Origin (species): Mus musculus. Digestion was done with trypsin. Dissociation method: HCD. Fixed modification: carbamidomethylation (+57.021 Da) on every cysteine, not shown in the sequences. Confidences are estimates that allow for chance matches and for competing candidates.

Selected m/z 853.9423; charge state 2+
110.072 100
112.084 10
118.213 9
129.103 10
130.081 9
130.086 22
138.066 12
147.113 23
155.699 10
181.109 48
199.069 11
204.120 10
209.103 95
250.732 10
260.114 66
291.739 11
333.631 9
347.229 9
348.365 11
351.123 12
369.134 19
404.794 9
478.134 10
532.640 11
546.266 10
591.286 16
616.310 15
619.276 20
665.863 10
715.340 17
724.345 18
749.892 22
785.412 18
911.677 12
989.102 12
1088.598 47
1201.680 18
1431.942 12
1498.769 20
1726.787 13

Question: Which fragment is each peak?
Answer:
| m/z | ion |
|---|---|
| 147.113 | y1+ +K |
| 347.229 | y3+ +SL |
| 1088.598 | y9+ |
| 1201.680 | y10+ +L |
| 1498.769 | y12+ +CH |
| 749.892 | y12++ |
| 785.412 | y13++ +A |
| 209.103 | b2+ +HA |
| 369.134 | b3+ +C |
| 619.276 | b5+ +HL |
| 616.310 | b10++ |
| 724.345 | b12++ +ES |
| 129.103 | y1-H2O+ |
| 130.086 | y1-NH3+ |
| 351.123 | b3-H2O+ |
| 715.340 | b12-H2O++ |
| 181.109 | a2+ |
| 591.286 | a5+ |
| 110.072 | imm H |

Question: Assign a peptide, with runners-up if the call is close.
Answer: HACHLSQRLQESLK
Confidence: almost certain
Alternatives: none

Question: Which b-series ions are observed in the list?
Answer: b2, b3, b5, b10 and b12.

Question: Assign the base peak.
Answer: m/z 110.072 = imm H; the immonium ion of histidine.